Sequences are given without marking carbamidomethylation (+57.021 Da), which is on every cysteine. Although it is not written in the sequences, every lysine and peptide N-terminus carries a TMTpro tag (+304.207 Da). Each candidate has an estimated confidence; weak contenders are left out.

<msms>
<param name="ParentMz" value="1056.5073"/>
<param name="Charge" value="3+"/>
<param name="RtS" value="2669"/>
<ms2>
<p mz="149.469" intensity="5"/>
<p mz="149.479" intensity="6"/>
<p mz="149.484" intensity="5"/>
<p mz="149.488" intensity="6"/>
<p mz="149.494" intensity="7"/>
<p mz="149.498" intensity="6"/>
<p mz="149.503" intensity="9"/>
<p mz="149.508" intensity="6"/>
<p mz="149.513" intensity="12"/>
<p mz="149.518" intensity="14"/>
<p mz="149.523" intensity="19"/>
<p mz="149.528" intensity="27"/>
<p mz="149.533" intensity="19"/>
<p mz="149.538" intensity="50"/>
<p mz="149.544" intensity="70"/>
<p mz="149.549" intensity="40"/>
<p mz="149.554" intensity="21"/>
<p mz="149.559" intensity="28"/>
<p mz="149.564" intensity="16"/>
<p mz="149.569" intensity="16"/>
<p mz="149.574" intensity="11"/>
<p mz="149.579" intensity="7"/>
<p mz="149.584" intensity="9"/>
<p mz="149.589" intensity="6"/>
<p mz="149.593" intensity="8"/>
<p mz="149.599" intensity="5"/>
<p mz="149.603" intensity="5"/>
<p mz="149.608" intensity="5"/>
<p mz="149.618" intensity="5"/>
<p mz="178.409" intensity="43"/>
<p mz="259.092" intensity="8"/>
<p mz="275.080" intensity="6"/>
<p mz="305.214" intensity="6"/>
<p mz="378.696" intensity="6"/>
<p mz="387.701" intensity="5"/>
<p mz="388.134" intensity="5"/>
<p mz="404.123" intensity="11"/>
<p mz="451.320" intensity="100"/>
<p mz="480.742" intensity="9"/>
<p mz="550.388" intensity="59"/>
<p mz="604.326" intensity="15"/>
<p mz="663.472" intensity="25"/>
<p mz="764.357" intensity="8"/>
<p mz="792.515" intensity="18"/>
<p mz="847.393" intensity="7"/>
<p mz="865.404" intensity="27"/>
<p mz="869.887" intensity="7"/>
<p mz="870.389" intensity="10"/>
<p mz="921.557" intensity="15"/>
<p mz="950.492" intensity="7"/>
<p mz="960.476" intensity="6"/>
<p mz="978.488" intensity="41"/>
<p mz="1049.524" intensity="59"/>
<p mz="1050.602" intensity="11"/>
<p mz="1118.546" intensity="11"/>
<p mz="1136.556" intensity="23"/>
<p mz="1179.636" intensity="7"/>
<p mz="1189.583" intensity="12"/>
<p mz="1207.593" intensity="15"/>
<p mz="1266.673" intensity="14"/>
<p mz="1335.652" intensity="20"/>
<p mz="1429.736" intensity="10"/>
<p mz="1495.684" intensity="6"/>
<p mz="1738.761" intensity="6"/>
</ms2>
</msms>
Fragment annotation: y1 (451.320), y2 (550.388), y3 (663.472), y4 (792.515), y5 (921.557), y6 (1050.602), y7 (1179.636), y8 (1266.673), y9 (1429.736), b3 (604.326), b4 (764.357), b5 (865.404), b6 (978.488), b7 (1049.524), b8 (1136.556), b9 (1207.593), b10 (1335.652), b11 (1495.684), b13 (1738.761), b5-H2O (847.393), b6-H2O (960.476), b8-H2O (1118.546), b9-H2O (1189.583), a6 (950.492), int EE (259.092), int CN (275.080), int EEE (388.134), int CNE (404.123), cleaved tag (305.214)
Leading candidate: PSDCTLASAQCNEYSEEEELVK (99%)
Mods: only the fixed ones
Theoretical neutral mass: 3166.4932 Da
Mass error: +2.2 ppm
Explained intensity: 52%
Backbone bonds with an ion: 18 of 21
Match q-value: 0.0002
Source protein: ATP-dependent RNA helicase DHX30 (DHX30, Q7L2E3)
Position in protein: 995-1016
Organism: Homo sapiens
Measured neutral mass: 3166.500 Da
Stretches of unproven order: P1-D3, N12-E13

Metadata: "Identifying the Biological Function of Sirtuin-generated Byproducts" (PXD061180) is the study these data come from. Sample species: Homo sapiens. HCT116 NP-40 lysates treated 30 min with 1 mM metabolite or water, heated 48-58 °C, soluble fraction pooled, SP3 trypsin/LysC digestion, TMTpro labelling, basic RP fractionation (12 fractions), nanoLC-MS/MS on Orbitrap Fusion Lumos, HCD MS2. Conditions of this sample: strain: HCT116; material: cell lysate; extract: soluble fraction after 48-58 °C heat gradient; multiplexed treatments: water control, O-acetyl-ADP-ribose, ADP-ribose, nicotinamide, NAD, AMP (1 mM each). Protease for the digest: trypsin. How were the spectra acquired? On Orbitrap Fusion Lumos, using HCD.